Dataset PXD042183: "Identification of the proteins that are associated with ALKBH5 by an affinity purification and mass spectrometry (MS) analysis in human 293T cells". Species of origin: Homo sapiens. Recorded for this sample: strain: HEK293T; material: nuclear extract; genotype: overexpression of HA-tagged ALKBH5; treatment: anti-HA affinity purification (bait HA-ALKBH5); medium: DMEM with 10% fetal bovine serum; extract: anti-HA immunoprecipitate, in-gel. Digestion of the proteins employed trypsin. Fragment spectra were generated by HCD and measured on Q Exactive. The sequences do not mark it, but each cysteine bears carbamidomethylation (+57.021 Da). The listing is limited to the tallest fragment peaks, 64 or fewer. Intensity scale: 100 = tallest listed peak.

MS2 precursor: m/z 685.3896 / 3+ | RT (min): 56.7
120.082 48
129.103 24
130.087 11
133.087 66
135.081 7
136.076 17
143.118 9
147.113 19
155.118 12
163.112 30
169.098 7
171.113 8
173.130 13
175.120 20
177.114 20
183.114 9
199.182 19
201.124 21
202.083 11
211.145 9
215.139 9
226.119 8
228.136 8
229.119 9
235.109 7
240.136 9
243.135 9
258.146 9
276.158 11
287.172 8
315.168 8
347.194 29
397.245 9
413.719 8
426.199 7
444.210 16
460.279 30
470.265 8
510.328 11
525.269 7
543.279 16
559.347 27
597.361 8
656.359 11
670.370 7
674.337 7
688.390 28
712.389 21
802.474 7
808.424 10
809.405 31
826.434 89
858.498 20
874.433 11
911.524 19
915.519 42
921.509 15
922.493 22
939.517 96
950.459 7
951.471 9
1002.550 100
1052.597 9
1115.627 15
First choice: (+26.02)-KLELSDNIISGGLEVLAEK, probability 0.90
Mods: an acetaldehyde adduct on the N-terminus; Calculated mass: 2053.1307 Da; Cleavages seen: 16 of 18; Precursor neutral mass: 2053.147 Da; Residues the ladder does not order: L2-E3, G12-L13
Fragment annotation: 129.103: y1-18; 130.087: y1-17; 143.118: GL-28 internal; 147.113: y1; 155.118: b1; 171.113: GL internal; 173.130: LS-28 internal; 183.114: LS-18 internal; 201.124: LS internal; 202.083: SGG internal; 215.139: LE-28 internal; 228.136: NI internal; 229.119: EV internal; 243.135: LE internal; 258.146: y2-18; 276.158: y2; 315.168: ISGG internal; 347.194: y3; 397.245: b3; 413.719: b7^2; 460.279: y4; 470.265: b8^2; 510.328: b4; 559.347: y5; 597.361: b5; 688.390: y6; 712.389: b6; 808.424: b7-18; 809.405: b7-17; 826.434: b7; 858.498: y8; 911.524: a8; 915.519: y9; 921.509: b8-18; 922.493: b8-17; 939.517: b8; 1002.550: y10; 1052.597: b9; 1115.627: y11